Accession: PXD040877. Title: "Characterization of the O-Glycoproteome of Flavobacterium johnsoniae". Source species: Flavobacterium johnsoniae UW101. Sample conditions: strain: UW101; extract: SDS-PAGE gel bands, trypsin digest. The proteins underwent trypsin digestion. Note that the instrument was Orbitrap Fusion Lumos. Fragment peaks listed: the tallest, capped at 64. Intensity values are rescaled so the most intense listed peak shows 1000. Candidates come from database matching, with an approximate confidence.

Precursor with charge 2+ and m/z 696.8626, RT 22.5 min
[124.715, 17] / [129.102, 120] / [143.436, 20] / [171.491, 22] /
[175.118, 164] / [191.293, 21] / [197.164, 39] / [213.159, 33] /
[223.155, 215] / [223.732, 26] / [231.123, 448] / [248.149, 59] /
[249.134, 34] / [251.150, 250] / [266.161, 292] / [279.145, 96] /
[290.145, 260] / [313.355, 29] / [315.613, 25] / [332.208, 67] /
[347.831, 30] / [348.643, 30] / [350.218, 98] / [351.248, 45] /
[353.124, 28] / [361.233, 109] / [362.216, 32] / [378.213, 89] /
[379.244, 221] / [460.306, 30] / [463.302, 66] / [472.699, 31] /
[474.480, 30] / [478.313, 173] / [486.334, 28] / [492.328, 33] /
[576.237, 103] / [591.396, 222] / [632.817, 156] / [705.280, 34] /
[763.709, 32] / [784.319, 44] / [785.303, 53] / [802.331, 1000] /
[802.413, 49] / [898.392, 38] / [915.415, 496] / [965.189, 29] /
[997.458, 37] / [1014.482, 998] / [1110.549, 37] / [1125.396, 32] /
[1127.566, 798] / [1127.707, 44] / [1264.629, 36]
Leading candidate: KHIVLPEGNDDR (99%)
Chemical formula: C59H97N19O20 | Monoisotopic mass: 1391.7157 Da | Precursor error: -3.6 ppm | Explained intensity: 81% | Cleavages seen: 9 of 11 | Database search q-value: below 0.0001 | Source protein: Phosphate acetyltransferase (Fjoh_3529, A5FE25) | Location: 386-397 | Neutral mass: 1391.711 Da | Order not fixed by the main ion series: G8-D10
Annotation:
[124.715, 17] (?) / [129.102, 120] (?) / [143.436, 20] (?) / [171.491, 22] (?) /
[175.118, 164] (y_1) / [191.293, 21] (?) / [197.164, 39] (?) / [213.159, 33] (int(IV)) /
[223.155, 215] (int(HI-CO)) / [223.732, 26] (?) / [231.123, 448] (?) / [248.149, 59] (b_2-H2O) /
[249.134, 34] (b_2-NH3) / [251.150, 250] (int(HI)) / [266.161, 292] (b_2) / [279.145, 96] (?) /
[290.145, 260] (y_2) / [313.355, 29] (?) / [315.613, 25] (?) / [332.208, 67] (?) /
[347.831, 30] (?) / [348.643, 30] (?) / [350.218, 98] (int(HIV)) / [351.248, 45] (a_3) /
[353.124, 28] (?) / [361.233, 109] (b_3-H2O) / [362.216, 32] (b_3-NH3) / [378.213, 89] (?) /
[379.244, 221] (b_3) / [460.306, 30] (b_4-H2O) / [463.302, 66] (int(HIVL)) / [472.699, 31] (?) /
[474.480, 30] (?) / [478.313, 173] (b_4) / [486.334, 28] (?) / [492.328, 33] (?) /
[576.237, 103] (y_5) / [591.396, 222] (b_5) / [632.817, 156] (y_11^2) / [705.280, 34] (y_6) /
[763.709, 32] (?) / [784.319, 44] (y_7-H2O) / [785.303, 53] (y_7-NH3) / [802.331, 1000] (y_7) /
[802.413, 49] (?) / [898.392, 38] (y_8-NH3) / [915.415, 496] (y_8) / [965.189, 29] (?) /
[997.458, 37] (y_9-NH3) / [1014.482, 998] (y_9) / [1110.549, 37] (y_10-NH3) / [1125.396, 32] (?) /
[1127.566, 798] (y_10) / [1127.707, 44] (?) / [1264.629, 36] (y_11)